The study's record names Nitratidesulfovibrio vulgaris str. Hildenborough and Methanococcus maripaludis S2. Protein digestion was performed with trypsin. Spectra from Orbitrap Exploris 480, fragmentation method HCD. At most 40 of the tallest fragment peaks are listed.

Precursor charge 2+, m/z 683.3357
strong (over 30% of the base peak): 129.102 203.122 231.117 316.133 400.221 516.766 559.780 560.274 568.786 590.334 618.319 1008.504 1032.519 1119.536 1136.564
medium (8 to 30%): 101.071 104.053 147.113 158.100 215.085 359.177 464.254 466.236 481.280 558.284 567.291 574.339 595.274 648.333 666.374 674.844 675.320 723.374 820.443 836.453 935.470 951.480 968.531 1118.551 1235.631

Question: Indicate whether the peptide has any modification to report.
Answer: Yes, the peptide is modified: oxidation on M10.

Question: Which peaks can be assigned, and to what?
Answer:
147.11 y1
590.33 y5
820.44 y7
935.47 y8
1032.52 y9
516.77 y9(2+)
567.29 y10(2+)
129.10 y1-H2O
968.53 y9-CH4SO
558.28 y10-H2O(2+)
215.09 b2-H2O
316.13 b3-H2O
104.05 imm(M)

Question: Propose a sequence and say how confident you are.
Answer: MTTPDMVPAM(+15.99)KK (prob. 90%); or MTTPDM(+15.99)VPAMKK (prob. 10%)
Too few site-determining ions to place the modification firmly.